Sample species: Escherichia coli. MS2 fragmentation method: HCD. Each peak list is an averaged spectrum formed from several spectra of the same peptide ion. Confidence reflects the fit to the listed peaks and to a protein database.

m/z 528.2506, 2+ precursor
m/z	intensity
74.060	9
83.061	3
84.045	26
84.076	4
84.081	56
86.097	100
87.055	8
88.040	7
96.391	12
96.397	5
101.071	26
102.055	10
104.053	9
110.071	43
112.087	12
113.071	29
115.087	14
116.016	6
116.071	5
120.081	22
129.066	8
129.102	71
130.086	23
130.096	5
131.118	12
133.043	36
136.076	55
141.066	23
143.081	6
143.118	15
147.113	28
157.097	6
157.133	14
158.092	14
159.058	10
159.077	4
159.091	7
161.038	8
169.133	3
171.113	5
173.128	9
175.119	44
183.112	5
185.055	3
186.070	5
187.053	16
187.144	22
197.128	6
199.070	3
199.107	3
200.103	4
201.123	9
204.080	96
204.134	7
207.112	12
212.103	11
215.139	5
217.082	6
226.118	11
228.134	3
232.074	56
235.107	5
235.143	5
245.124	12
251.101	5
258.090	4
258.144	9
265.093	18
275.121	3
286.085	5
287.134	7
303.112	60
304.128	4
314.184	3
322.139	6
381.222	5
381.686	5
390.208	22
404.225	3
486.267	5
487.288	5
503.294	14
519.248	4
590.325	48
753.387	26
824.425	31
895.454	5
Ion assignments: L/I immonium 86.10 | int GA-CO 101.07 | R-NH3 immonium 112.09 | int AA-CO 115.09 | int GA 129.07 | a1 133.04 | Y immonium 136.08 | int AS-H2O 141.07 | int AA 143.08 | int LG-CO 143.12 | y1-NH3 158.09 | int AS 159.08 | int LG 171.11 | int SL-CO 173.13 | y1 175.12 | int SL-H2O 183.11 | int SL 201.12 | a2 204.08 | int AY-CO 207.11 | b2 232.07 | int AY 235.11 | y2-NH3 245.12 | int YS 251.10 | int SLG 258.14 | b3 303.11 | int AYS-H2O 304.13 | int AYS 322.14 | y4 390.21 | y5-NH3 486.27 | y5 503.29 | p-H2O++ 519.25 | y6 590.33 | y7 753.39 | y8 824.43 | y9 895.45
Peptide candidates:
1. C[Carbamidomethyl]AAYSLGASR, secure, 99%
Modifications: carbamidomethylation on C1; Elemental formula: C43H70N14O15S; Calculated mass: 1054.4866 Da; Intensity explained: 57%; Backbone bonds with an ion: 7 of 9; Residues whose order the peaks leave open: G7-S9